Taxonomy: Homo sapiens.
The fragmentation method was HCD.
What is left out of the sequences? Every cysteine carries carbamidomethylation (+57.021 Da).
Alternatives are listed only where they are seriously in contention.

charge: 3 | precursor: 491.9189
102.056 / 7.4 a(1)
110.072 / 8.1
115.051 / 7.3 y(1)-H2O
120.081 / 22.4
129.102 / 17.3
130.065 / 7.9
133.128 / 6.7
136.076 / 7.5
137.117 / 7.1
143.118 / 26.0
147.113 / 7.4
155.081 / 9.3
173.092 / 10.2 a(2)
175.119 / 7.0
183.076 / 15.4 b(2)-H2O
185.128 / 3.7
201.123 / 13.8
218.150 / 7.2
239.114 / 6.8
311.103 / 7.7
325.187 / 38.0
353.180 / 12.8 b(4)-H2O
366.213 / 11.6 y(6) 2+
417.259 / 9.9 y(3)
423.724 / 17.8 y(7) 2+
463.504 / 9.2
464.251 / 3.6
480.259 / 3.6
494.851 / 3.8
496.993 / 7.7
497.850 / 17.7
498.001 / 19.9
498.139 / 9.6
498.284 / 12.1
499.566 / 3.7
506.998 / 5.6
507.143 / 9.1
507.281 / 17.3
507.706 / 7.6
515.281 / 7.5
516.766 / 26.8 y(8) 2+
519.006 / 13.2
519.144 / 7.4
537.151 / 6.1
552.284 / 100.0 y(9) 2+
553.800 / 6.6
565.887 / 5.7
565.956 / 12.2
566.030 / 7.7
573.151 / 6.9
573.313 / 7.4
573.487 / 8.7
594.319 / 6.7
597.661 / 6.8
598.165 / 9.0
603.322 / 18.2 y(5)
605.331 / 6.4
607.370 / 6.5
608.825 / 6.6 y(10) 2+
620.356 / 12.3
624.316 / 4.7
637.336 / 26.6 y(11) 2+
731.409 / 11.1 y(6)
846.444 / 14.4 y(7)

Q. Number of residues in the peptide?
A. Its length is 13 residues.

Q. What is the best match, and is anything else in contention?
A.
- EAGIAWDKGEKRN: 99%

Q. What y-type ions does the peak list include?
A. y3, y5, y6, y7, y8, y9, y10 and y11.

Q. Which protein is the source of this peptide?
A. Integrator complex subunit 1 (INTS1, Q8N201), residues 559 to 571.

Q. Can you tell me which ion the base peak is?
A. m/z 552.284 is assigned as y(9) 2+, that is, the last 9 residues (AWDKGEKRN), charge 2+.